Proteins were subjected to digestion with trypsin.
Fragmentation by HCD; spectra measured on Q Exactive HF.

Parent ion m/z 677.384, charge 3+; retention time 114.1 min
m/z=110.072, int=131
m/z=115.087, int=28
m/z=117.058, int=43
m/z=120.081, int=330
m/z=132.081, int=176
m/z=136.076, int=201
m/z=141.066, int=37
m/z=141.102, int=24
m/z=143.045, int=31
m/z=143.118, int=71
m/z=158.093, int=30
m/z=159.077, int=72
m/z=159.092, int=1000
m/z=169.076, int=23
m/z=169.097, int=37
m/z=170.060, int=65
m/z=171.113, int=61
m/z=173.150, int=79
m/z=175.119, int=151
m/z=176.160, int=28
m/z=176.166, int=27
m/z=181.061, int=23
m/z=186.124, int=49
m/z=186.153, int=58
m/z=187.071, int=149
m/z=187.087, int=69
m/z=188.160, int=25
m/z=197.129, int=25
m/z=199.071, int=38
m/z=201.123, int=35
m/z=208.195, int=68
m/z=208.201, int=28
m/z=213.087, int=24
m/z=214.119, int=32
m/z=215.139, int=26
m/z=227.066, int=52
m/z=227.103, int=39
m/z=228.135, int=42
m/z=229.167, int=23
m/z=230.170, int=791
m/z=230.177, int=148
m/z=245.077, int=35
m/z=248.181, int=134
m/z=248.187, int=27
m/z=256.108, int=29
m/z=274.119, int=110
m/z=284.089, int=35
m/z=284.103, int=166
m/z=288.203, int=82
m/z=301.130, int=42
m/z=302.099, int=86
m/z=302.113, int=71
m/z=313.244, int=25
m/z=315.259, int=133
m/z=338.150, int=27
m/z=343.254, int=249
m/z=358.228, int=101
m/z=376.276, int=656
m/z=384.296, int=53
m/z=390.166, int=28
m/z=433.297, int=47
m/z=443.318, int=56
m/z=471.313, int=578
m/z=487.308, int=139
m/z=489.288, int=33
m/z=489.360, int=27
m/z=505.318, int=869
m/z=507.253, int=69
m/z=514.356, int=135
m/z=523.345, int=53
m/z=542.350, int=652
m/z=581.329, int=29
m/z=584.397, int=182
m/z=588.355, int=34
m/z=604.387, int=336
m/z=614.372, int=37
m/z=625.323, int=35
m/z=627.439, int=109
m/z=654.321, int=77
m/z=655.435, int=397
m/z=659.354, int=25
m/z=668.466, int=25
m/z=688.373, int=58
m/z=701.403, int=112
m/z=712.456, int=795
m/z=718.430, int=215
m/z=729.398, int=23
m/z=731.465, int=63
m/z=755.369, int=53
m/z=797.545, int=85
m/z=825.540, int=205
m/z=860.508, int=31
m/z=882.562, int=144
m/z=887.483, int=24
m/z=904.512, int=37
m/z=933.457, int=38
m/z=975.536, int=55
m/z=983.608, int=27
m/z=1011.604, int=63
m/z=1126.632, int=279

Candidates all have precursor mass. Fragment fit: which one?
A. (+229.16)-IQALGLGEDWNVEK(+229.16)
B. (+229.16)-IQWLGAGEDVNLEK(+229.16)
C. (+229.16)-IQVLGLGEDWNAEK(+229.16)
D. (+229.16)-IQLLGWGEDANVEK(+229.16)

The answer is A.

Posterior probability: 99%
What each peak is: 143.118 internal-LG-CO, 159.077 internal-GE-CO, 159.092 imm(W), 171.113 internal-LG, 186.124 internal-NV-CO, 187.071 internal-GE, 214.119 internal-NV, 227.066 internal-ED-H2O, 228.135 internal-GLG, 230.170 tag ion, 245.077 internal-ED, 274.119 internal-DW-CO, 284.089 internal-GED-H2O, 301.130 internal-WN, 302.099 internal-GED, 302.113 internal-DW, 315.259 a1, 343.254 b1, 376.276 y1, 443.318 a2, 471.313 b2, 487.308 y2-H2O, 505.318 y2, 514.356 a3, 542.350 b3, 604.387 y3, 627.439 a4, 655.435 b4, 701.403 y4-NH3, 712.456 b5, 718.430 y4, 797.545 a6, 825.540 b6, 882.562 b7, 887.483 y5-NH3, 904.512 y5, 983.608 a8, 1011.604 b8, 1126.632 b9